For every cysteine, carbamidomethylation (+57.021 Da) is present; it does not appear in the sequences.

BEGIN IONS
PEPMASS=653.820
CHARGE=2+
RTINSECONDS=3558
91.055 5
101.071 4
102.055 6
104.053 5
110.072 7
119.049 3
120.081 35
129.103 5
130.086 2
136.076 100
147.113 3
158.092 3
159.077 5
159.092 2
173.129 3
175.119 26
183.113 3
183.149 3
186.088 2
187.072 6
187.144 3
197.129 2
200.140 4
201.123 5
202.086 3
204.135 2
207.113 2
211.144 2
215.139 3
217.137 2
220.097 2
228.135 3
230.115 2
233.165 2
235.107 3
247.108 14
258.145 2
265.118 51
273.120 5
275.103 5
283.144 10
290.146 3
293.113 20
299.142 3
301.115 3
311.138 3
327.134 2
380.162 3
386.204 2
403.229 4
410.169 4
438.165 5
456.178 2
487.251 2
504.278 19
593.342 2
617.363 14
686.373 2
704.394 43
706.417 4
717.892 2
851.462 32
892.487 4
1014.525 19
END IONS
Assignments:
- y(1) +R, 175.119
- y(2) +D, 290.146
- y(3) +L, 403.229
- y(4) +T, 504.278
- y(5) +I, 617.363
- y(6) +S, 704.394
- y(7) +F, 851.462
- y(8) +Y, 1014.525
- b(2) +EY, 293.113
- b(3) +Y, 456.178
- y(1)-NH3, 158.092
- y(2)-NH3, 273.120
- y(3)-NH3, 386.204
- y(4)-NH3, 487.251
- b(2)-H2O, 275.103
- b(3)-H2O, 438.165
- a(1), 102.055
- a(2), 265.118
- internal SI-CO, 173.129
- internal SI-H2O, 183.113
- internal IT-CO, 187.144
- internal IT-H2O, 197.129
- internal SI, 201.123
- internal FS-CO, 207.113
- internal IT, 215.139
- internal FS, 235.107
- internal YF-CO, 283.144
- internal YY-CO, 299.142
- internal YF, 311.138
- internal YY, 327.134
- imm. F, 120.081
- imm. Y, 136.076
Interpretation: EYYFSITLDR, secure, 99%
Molecular formula: C61H87N13O19
Monoisotopic mass: 1305.6241 Da
Intensity explained: 79%
Cleavages seen: 8 of 9
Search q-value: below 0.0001
Precursor neutral mass: 1305.625 Da

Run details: The digest was prepared with trypsin. Fragmentation used: HCD.